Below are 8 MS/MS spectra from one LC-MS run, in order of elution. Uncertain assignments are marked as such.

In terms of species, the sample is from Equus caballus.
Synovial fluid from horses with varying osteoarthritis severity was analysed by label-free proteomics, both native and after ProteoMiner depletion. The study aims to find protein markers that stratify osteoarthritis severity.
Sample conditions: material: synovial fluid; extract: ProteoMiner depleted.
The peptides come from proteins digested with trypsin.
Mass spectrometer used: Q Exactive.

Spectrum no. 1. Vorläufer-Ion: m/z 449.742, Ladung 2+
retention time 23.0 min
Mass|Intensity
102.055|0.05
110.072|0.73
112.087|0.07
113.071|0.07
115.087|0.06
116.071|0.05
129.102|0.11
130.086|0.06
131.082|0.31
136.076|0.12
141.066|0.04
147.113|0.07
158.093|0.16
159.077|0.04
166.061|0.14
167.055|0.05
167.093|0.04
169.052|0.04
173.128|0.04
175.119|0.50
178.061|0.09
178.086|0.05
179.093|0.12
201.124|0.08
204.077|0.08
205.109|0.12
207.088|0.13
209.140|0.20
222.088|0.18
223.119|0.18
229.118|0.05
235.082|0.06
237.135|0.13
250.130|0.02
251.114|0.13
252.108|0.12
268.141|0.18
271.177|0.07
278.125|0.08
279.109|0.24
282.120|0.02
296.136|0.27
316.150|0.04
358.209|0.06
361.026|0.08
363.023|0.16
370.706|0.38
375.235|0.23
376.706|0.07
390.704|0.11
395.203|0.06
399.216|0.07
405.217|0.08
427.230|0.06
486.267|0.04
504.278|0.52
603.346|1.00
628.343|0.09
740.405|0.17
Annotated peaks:
  175.119 y1+
  375.235 y3+
  504.278 y4+
  603.346 y5+
  740.405 y6+
  370.706 y6++
  159.077 b1+
  296.136 b2+
  395.203 b3+
  158.093 y1-NH3+
  271.177 y2-NH3+
  358.209 y3-NH3+
  486.267 y4-H2O+
  278.125 b2-H2O+
  131.082 a1+
  268.141 a2+
  173.128 internal SL-CO
  201.124 internal SL
  209.140 internal HV-CO
  229.118 internal VE
  237.135 internal HV
  316.150 internal VES
  102.055 immonium E
  110.072 immonium H
  112.087 immonium R-NH3
Peptide candidates: {"[Carbamidomethyl]-THVESLR": "90%"}
Elemental formula: C37H63N13O13

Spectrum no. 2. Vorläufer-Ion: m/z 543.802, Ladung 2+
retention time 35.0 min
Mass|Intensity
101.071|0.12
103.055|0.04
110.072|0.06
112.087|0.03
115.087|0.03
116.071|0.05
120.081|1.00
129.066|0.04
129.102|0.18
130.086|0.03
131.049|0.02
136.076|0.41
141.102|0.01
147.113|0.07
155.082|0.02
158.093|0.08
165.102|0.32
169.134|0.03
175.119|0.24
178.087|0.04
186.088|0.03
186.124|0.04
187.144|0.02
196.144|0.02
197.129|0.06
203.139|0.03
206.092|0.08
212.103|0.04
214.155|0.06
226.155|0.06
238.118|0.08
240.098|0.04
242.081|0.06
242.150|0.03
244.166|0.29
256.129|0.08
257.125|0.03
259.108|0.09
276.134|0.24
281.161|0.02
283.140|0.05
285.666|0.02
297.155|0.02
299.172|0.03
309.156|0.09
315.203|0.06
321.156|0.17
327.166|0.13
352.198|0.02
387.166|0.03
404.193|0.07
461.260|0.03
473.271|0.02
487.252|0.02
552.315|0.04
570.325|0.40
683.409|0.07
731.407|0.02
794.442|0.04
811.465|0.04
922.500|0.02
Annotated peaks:
  147.113 y1+
  244.166 y2+
  315.203 y3+
  473.271 y5+
  570.325 y6+
  285.666 y6++
  683.409 y7+
  811.465 y8+
  276.134 b2+
  404.193 b3+
  129.102 y1-H2O+
  130.086 y1-NH3+
  226.155 y2-H2O+
  552.315 y6-H2O+
  794.442 y8-NH3+
  922.500 y9-NH3+
  461.260 y9-H2O++
  259.108 b2-NH3+
  387.166 b3-NH3+
  155.082 internal PG
  214.155 internal QI-CO
  238.118 internal PGT-H2O
  242.150 internal QI
  256.129 internal PGT
  257.125 internal QQ
  327.166 internal PGTA
  101.071 immonium Q
  120.081 immonium F
Peptide candidates: {"FQQIPGTAPK": "99%"}
Elemental formula: C50H79N13O14; Termini: one end was not made by the enzyme

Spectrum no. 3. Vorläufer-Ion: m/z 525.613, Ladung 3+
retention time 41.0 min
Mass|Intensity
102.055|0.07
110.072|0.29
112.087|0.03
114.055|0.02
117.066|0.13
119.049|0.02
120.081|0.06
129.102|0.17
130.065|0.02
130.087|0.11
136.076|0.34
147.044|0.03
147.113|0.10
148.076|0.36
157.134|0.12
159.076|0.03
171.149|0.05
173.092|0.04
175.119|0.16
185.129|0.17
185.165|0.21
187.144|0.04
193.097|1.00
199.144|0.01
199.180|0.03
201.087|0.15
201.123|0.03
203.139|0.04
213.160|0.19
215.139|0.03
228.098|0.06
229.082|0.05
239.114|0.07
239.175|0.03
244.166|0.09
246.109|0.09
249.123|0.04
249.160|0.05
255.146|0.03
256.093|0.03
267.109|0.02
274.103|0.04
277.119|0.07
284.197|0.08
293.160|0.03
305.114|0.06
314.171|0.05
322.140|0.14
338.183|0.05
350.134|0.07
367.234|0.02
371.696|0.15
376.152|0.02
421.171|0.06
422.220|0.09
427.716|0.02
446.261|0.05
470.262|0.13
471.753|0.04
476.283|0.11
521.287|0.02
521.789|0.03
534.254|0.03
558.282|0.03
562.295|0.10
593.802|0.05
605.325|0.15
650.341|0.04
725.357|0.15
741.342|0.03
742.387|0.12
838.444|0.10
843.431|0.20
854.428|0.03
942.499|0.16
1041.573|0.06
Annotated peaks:
  175.119 y1+
  476.283 y4+
  605.325 y5+
  742.387 y6+
  371.696 y6++
  843.431 y7+
  422.220 y7++
  942.499 y8+
  471.753 y8++
  1041.573 y9+
  521.287 y9++
  350.134 b2+
  421.171 b3+
  534.254 b4+
  725.357 y6-NH3+
  193.097 a1+
  322.140 a2+
  157.134 internal AL-CO
  171.149 internal VV-CO
  173.092 internal EA-CO
  185.129 internal AL
  185.165 internal LV-CO
  187.144 internal TI-CO
  199.144 internal VV
  201.087 internal EA
  201.123 internal VT
  213.160 internal LV
  215.139 internal TI
  239.114 internal TH
  267.109 internal HE
  284.197 internal ALV
  314.171 internal EAL
  338.183 internal VTH
  102.055 immonium E
  110.072 immonium H
  112.087 immonium R-NH3
  136.076 immonium Y
Peptide candidates: {"[Carbamidomethyl]-YEALVVTHESTIR": "55%", "YE[Carbamidomethyl]ALVVTHESTIR": "15%"}

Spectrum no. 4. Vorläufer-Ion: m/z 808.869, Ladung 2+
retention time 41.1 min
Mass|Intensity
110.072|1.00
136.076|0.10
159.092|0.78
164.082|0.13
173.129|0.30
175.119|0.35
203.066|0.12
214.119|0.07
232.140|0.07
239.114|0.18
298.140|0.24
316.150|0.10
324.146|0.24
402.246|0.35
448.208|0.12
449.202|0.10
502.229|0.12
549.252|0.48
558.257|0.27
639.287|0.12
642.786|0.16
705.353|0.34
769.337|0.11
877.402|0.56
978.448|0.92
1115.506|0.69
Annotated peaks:
  175.119 y1+
  402.246 y3+
  705.353 y6+
  877.402 y8+
  978.448 y9+
  1115.506 y10+
  558.257 y10++
  203.066 b2+
  316.150 b3+
  502.229 b4+
  639.287 b5+
  549.252 y10-H2O++
  642.786 y11-NH3++
  298.140 b3-H2O+
  239.114 internal HT
  324.146 internal WH
  110.072 immonium H
  159.092 immonium W
Peptide candidates: {"N[Deamidated]SLWHTGDTSDQVR": "98%"}
Elemental formula: C67H101N21O26

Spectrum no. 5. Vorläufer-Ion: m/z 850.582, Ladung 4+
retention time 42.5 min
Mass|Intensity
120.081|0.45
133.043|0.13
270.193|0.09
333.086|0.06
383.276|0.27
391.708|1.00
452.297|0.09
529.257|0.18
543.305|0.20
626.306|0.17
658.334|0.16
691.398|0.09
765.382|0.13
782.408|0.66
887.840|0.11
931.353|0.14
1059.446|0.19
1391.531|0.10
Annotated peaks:
  529.257 y4+
  782.408 y6+
  391.708 y6++
  887.840 y14++
  931.353 y15++
  270.193 b2+
  383.276 b3+
  543.305 b4+
  658.334 b5+
  1059.446 b9+
  1391.531 b12+
  765.382 y6-NH3+
  333.086 internal C[Carbamidomethyl]N[Deamidated]G
  120.081 immonium F
  133.043 immonium C(cam)
Peptide candidates: {"RLLC[Carbamidomethyl]N[Deamidated]GDNDC[Carbamidomethyl]GDFSDEDDC[Carbamidomethyl]ENDPRPPC[Carbamidomethyl]R": "90%"}
Elemental formula: C131H199N43O56S4

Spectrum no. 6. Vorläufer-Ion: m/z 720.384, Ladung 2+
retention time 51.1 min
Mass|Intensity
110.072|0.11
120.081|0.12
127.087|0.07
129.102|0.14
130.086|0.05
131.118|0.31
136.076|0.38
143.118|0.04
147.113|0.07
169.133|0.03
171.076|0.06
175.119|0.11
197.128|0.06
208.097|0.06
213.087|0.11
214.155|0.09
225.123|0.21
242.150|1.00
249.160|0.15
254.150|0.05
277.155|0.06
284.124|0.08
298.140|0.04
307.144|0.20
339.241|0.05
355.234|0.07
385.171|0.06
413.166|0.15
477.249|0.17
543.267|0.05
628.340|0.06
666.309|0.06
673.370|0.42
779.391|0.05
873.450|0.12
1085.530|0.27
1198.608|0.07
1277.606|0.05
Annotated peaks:
  147.113 y1+
  307.144 y2+
  477.249 y4+
  673.370 y6+
  873.450 y8+
  1085.530 y10+
  543.267 y10++
  1198.608 y11+
  242.150 b2+
  355.234 b3+
  129.102 y1-H2O+
  130.086 y1-NH3+
  225.123 b2-NH3+
  214.155 a2+
  169.133 internal PV-CO
  197.128 internal PV
  213.087 internal PD
  254.150 internal PVG
  284.124 internal PDA
  298.140 internal AEP
  413.166 internal PDAE
Peptide candidates: {"LQLPDAEPVGIC[Carbamidomethyl]K": "99%"}
Elemental formula: C63H106N16O20S; Termini: one end was not made by the enzyme

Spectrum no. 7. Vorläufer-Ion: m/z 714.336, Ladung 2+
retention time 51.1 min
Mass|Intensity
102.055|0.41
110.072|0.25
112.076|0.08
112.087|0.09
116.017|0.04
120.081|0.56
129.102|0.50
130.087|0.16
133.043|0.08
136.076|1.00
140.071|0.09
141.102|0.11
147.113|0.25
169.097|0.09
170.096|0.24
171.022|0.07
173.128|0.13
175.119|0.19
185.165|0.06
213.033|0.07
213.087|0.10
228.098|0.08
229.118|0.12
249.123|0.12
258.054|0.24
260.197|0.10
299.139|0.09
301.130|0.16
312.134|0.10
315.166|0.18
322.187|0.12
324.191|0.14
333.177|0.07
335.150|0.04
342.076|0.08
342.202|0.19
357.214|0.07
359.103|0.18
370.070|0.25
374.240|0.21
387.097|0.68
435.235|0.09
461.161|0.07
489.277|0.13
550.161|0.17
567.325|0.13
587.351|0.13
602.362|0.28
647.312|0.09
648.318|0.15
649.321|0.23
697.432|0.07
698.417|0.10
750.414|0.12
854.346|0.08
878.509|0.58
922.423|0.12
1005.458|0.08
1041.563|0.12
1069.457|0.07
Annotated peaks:
  147.113 y1+
  333.177 y3+
  489.277 y4+
  602.362 y5+
  878.509 y7+
  1041.563 y8+
  258.054 b2+
  387.097 b3+
  550.161 b4+
  129.102 y1-H2O+
  130.087 y1-NH3+
  315.166 y3-H2O+
  697.432 y6-H2O+
  698.417 y6-NH3+
  370.070 b3-NH3+
  133.043 a1+
  359.103 a3+
  102.055 immonium E
  112.087 immonium R-NH3
  136.076 immonium Y
Peptide candidates: {"C[Carbamidomethyl]N[Ammonia-loss]EYYLLRGEK": "75%"}

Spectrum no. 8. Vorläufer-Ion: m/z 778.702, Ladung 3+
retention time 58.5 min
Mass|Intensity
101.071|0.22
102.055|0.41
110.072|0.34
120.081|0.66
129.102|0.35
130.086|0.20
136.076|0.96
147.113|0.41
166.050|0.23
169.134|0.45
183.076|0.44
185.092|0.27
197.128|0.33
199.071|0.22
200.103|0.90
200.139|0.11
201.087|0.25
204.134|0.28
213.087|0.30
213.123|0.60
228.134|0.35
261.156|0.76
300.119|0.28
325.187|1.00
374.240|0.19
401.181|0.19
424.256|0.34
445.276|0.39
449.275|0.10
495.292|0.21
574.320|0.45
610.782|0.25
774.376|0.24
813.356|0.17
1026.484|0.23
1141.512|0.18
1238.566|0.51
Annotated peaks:
  147.113 y1+
  204.134 y2+
  261.156 y3+
  374.240 y4+
  445.276 y5+
  574.320 y6+
  1026.484 y9+
  1141.512 y10+
  1238.566 y11+
  200.103 b2+
  129.102 y1-H2O+
  130.086 y1-NH3+
  774.376 y7-H2O+
  610.782 y11-H2O++
  183.076 b2-NH3+
  169.134 internal PV-CO
  185.092 internal PD-CO
  197.128 internal PV
  200.139 internal VQ-CO
  201.087 internal AE
  213.087 internal PD
  228.134 internal VQ
  300.119 internal PDS
  325.187 internal QPV
  424.256 internal PVQV
  495.292 internal PVQVA
  101.071 immonium Q
  102.055 immonium E
  120.081 immonium F
Peptide candidates: {"AQPVQVAEGSEPDSFW[Dioxidation]EALGGK": "40%"}